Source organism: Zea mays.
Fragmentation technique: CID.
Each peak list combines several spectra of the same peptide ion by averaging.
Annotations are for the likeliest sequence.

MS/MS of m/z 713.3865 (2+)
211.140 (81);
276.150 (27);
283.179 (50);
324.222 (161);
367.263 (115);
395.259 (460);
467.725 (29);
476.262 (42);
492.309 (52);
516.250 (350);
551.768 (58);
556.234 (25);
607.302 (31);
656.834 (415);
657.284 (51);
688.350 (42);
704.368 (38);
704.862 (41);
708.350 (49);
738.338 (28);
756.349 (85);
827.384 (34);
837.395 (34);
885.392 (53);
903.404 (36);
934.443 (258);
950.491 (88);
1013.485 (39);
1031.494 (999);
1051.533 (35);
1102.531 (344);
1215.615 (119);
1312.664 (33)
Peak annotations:
276.150: y_2
476.262: y_4
607.302: y_5
708.350: y_6
837.395: y_7
934.443: y_8
467.725: y_8²⁺
1031.494: y_9
516.250: y_9²⁺
1102.531: y_10
551.768: y_10²⁺
1215.615: y_11
1312.664: y_12
656.834: y_12²⁺
211.140: b_2
324.222: b_3
395.259: b_4
492.309: b_5
950.491: b_9
1051.533: b_10
1013.485: y_9-H2O
367.263: a_4
704.368: precursor-H2O²⁺
704.862: precursor-NH3²⁺
556.234: int. PPETM
657.284: int. PPETMT
Sequence: LPIAPPETMTVEK
Probability: 99%
Cleavages seen: 11 of 12; Residues the ladder does not order: E12-K13